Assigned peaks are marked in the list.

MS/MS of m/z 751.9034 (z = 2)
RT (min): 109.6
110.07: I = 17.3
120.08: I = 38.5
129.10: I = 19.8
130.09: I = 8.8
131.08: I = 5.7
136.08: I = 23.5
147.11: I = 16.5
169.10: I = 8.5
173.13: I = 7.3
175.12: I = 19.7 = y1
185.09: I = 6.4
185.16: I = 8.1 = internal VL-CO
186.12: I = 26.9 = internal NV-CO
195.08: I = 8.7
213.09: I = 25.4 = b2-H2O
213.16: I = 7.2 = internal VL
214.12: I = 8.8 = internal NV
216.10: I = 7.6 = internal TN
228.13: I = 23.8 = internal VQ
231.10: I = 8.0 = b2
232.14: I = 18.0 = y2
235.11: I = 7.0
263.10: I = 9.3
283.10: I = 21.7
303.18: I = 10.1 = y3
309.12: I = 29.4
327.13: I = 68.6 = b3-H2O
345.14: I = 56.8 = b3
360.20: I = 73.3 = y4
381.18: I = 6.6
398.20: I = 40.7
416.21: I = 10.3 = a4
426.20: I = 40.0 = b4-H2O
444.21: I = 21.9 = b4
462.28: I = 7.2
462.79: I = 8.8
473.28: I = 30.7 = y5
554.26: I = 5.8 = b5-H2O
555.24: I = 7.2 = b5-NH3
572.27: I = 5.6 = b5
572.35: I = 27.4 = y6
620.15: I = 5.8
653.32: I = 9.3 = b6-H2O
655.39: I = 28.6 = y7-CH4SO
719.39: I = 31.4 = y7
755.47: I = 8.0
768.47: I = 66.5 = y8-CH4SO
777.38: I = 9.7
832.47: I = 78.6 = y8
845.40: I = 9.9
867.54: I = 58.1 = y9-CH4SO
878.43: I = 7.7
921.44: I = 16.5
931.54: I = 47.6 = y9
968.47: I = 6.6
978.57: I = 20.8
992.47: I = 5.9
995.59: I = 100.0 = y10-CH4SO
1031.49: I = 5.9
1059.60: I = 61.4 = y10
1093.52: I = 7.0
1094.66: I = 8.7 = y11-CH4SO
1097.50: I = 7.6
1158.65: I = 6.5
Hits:
1) ETNVQVLM[+15.9949]VLGAGR	almost certain, 99%
Formula: C63H111N19O21S
Mass error: -0.0 ppm
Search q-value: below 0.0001
Protein's organism: Mus musculus
Observed mass: 1501.792 Da
Order not shown by the fragments: E1-T2

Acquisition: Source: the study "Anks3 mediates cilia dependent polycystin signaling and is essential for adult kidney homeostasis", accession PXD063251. The sample was obtained from Mus musculus. The sample: strain: Pkd1 flox/flox; Pax8rtTA; TetOCre; material: primary kidney cell culture; extract: anti-Anks3 immunoprecipitate, 75 kDa gel band. Protein digestion was performed with trypsin. The instrument used was Q Exactive Plus.